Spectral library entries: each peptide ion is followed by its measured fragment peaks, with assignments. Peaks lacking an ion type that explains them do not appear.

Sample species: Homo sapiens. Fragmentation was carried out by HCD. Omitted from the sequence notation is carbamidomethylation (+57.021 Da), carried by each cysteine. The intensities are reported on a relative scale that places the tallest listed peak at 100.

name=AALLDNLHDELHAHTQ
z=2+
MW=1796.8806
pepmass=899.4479
Product m/z,abundance,annotation
143.0816,8,b2
209.1036,10,int(HA)
239.1132,24,int(HT)
248.1232,13,y2
256.1655,69,b3
342.2028,11,int(LLD)
367.1707,33,y3-H2O
369.2513,8,b4
385.1821,75,y3
456.2194,38,y4
484.2759,9,b5
581.2979,12,b6-NH3
593.2789,32,y5
648.8050,14,y11-H2O++
657.8152,9,y11++
671.8422,10,b12++
689.3293,8,y6-NH3
706.3634,24,y6
707.3568,9,b13++
707.8649,9,b13++ M+1
711.4003,23,b7
715.3312,8,y12++
771.8629,9,y13++
775.8839,31,b14++
817.4004,25,y7-H2O
819.9022,12,y14-NH3++
826.4082,26,b15++
835.4069,31,y7
848.4594,27,b8
855.4089,9,y15-NH3++
890.4414,66,precursor-H2O++
890.9352,100,precursor-NH3++
932.4254,8,y8-H2O
950.4310,39,y8
963.4932,23,b9
1087.4971,76,y9
1092.5269,35,b10
1200.5708,11,y10
1205.6234,33,b11
1314.6248,24,y11
1342.6853,45,b12
1411.6333,11,y12-H2O
1413.6975,44,b13
1429.6512,39,y12
How sure: confident

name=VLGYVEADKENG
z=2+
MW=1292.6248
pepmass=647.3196
Product m/z,abundance,annotation
136.0753,31,immonium Y
185.1646,100,a2
193.0974,10,int(GY-CO)
213.1591,48,b2
221.0915,9,int(GY)
229.1176,8,int(VE)
270.1803,37,b3
320.1625,9,int(GYV)
334.1757,7,int(LGY)
405.2495,35,a4
430.1936,7,y4-NH3
433.2439,19,b4
447.2165,11,y4
562.2479,11,y5
633.2844,30,y6
744.3132,18,y7-H2O
745.3030,7,y7-NH3
762.3246,38,y7
844.3653,6,y8-NH3
861.3942,43,y8
1081.4764,63,y10
How sure: confident